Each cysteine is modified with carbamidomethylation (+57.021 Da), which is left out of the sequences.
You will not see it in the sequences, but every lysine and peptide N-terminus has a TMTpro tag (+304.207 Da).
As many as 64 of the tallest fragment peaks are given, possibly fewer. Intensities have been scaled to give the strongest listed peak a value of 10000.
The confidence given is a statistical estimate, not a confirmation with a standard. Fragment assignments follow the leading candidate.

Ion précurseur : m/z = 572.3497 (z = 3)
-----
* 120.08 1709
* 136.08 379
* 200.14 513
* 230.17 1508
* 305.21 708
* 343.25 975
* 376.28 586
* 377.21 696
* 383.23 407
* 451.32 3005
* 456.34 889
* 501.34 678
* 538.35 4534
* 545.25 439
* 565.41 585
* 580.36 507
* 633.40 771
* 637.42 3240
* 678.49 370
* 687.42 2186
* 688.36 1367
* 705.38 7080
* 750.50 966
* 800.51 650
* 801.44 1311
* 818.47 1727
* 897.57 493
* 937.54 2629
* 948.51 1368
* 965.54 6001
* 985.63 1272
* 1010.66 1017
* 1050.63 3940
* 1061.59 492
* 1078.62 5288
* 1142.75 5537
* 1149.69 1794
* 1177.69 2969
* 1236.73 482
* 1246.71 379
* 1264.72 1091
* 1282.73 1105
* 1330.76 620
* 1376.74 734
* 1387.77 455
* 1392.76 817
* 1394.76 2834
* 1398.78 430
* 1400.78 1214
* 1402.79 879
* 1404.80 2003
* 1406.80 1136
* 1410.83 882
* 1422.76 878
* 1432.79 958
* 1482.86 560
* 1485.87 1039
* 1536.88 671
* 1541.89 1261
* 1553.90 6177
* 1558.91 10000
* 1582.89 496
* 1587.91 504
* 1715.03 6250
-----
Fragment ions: Imm-F at 120.08, whole tag at 305.21, y1 at 451.32, y2 at 538.35, y3 at 637.42, b3-NH3 at 688.36, b3 at 705.38, y4 at 750.50, b4-NH3 at 801.44, b4 at 818.47, y5 at 897.57, a5 at 937.54, b5-NH3 at 948.51, b5 at 965.54, y6 at 1010.66, a6 at 1050.63, b6-NH3 at 1061.59, b6 at 1078.62, a7 at 1149.69, b7 at 1177.69, y8-H2O at 1236.73, b8-H2O at 1246.71, b8 at 1264.72, parent at 1715.03
Best candidate: REDLFIVSK
Probability correct: 0.40
Next best: RQ[Deamidated]DLFIVSK (confidence 0.30); RDELFIVSK (confidence 0.20)
Measured neutral mass: 1714.027 Da

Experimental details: Origin (species): Rattus norvegicus. Sample conditions: material: hippocampus; time: young adult (8 weeks old at start); tmt mix: ethanol gavage and water gavage rats; fraction: 8. For digestion, trypsin was used. The mass spectrometer used for acquisition was Q Exactive HF.